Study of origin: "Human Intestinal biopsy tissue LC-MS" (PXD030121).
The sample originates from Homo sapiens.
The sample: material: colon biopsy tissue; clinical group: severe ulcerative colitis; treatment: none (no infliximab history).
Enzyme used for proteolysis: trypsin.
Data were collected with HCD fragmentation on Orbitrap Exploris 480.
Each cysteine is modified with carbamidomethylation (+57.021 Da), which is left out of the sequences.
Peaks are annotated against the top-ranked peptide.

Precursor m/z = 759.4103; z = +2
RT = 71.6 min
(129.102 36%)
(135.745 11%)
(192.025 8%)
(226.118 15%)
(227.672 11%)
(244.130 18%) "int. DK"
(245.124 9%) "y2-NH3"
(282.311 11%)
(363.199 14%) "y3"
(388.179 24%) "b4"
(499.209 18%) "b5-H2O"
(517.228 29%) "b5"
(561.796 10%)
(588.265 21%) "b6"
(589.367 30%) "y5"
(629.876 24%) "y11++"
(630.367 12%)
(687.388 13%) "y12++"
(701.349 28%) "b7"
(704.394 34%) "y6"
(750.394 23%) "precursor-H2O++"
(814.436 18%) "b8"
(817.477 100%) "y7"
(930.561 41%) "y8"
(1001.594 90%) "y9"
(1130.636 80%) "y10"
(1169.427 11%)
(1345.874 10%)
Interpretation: GSDKEAILDIITSR
Reliability: 0.99
Monoisotopic mass: 1516.8097 Da; Cleavages seen: 9 of 13; Source protein: Annexin A6 (ANXA6, P08133); Organism: Homo sapiens; Observed mass: 1516.806 Da; Specificity: one end was not made by the enzyme; Order not fixed by the main ion series: G1-S2, T12-R14